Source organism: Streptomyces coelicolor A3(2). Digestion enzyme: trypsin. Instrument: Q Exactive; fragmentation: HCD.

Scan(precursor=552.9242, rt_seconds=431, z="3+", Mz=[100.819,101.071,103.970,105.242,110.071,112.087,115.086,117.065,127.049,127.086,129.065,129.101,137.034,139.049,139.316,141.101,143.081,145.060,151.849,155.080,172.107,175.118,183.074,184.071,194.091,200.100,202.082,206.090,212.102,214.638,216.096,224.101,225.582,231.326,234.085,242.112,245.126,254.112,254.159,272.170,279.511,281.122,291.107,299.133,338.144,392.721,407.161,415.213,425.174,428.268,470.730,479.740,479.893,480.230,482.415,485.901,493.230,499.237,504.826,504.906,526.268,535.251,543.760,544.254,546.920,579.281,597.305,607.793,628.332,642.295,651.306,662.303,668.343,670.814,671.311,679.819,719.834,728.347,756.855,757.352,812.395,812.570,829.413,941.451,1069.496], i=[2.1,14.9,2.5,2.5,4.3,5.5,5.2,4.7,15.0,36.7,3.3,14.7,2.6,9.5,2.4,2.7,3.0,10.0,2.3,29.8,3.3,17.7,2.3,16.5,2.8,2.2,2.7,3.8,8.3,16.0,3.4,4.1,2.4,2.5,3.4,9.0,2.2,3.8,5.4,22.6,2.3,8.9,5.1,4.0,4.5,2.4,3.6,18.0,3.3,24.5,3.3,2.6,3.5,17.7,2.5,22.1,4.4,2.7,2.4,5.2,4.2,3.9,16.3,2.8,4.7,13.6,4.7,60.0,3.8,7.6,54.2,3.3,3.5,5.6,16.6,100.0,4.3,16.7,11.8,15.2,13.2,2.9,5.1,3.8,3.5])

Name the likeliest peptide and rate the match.
GSGPGSGAQEGSAADRPR, probability 99%

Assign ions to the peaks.
| m/z | ion |
|---|---|
| 101.071 | immonium Q |
| 112.087 | immonium R-NH3 |
| 115.086 | internal AA-CO |
| 117.065 | a2 |
| 127.049 | b2-H2O |
| 127.086 | internal GP-CO |
| 129.065 | internal GA |
| 143.081 | internal AA |
| 145.060 | b2 |
| 155.080 | internal GP |
| 172.107 | internal AQ-CO |
| 175.118 | y1 |
| 184.071 | b3-H2O |
| 200.100 | internal AQ |
| 202.082 | b3 |
| 212.102 | internal GPG |
| 214.638 | y3++ |
| 216.096 | internal SGA |
| 224.101 | internal SGP-H2O |
| 242.112 | internal SGP |
| 254.159 | y2-H2O |
| 272.170 | y2 |
| 281.122 | b4-H2O |
| 299.133 | b4 |
| 338.144 | b5-H2O |
| 415.213 | y8++ |
| 425.174 | b6-H2O |
| 428.268 | y3 |
| 470.730 | y9-H2O++ |
| 479.740 | y9++ |
| 485.901 | y15+++ |
| 504.906 | y16+++ |
| 526.268 | y4-NH3 |
| 535.251 | y10-NH3++ |
| 543.760 | y10++ |
| 546.920 | precursor-H2O+++ |
| 579.281 | y11++ |
| 597.305 | y5-NH3 |
| 607.793 | y12++ |
| 642.295 | y13-H2O++ |
| 651.306 | y13++ |
| 668.343 | y6-NH3 |
| 670.814 | y14-H2O++ |
| 671.311 | y14-NH3++ |
| 679.819 | y14++ |
| 719.834 | y15-NH3++ |
| 728.347 | y15++ |
| 756.855 | y16++ |
| 757.352 | y16++ 13C |
| 812.395 | y8-NH3 |
| 829.413 | y8 |
| 1069.496 | y10-NH3 |